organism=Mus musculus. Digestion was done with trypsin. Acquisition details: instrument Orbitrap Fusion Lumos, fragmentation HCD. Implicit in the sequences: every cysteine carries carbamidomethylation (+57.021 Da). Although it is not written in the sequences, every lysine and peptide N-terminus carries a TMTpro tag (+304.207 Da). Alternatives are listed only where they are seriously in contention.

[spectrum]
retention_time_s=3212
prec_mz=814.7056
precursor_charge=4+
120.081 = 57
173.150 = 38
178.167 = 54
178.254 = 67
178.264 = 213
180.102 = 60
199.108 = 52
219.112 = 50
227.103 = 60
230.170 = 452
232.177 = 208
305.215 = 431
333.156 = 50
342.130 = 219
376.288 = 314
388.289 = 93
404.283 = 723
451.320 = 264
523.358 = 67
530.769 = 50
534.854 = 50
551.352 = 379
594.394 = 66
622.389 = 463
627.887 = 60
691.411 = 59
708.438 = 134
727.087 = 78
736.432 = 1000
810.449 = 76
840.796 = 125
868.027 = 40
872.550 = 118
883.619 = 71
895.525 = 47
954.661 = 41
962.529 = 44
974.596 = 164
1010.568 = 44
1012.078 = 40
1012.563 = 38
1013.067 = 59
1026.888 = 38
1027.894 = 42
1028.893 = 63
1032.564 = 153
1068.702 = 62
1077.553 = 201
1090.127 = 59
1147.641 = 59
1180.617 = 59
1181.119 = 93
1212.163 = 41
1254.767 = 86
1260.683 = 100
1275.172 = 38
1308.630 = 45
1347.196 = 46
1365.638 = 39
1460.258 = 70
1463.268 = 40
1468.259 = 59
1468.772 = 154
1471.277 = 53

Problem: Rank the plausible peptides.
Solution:
  VFANPEDCAGFGKGENAKK | 0.99

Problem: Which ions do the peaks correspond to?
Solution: y1 (451.320); y2 (883.619); y3 (954.661); y4 (1068.702); y4^2 (534.854); y6 (1254.767); y6^2 (627.887); y8^2 (872.550); y10^2 (974.596); y12^2 (1090.127); y12^3 (727.087); y13^2 (1147.641); y14^2 (1212.163); y15^2 (1260.683); y15^3 (840.796); b1 (404.283); b2 (551.352); b3 (622.389); b4 (736.432); b6 (962.529); b7 (1077.553); b9 (1308.630); b10 (1365.638); a1 (376.288); a2 (523.358); a3 (594.394); a4 (708.438); p-17^4 (810.449); internal-PE-28 (199.108); internal-FA (219.112); internal-PE (227.103); internal-FAN (333.156); internal-PED (342.130); imm(F) (120.081); tag ion (305.215)

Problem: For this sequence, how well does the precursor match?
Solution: We calculate m/z 814.7039, so the error is +2.1 ppm.

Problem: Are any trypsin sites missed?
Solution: Yes, 2; the enzyme did not cut after K13 and K18.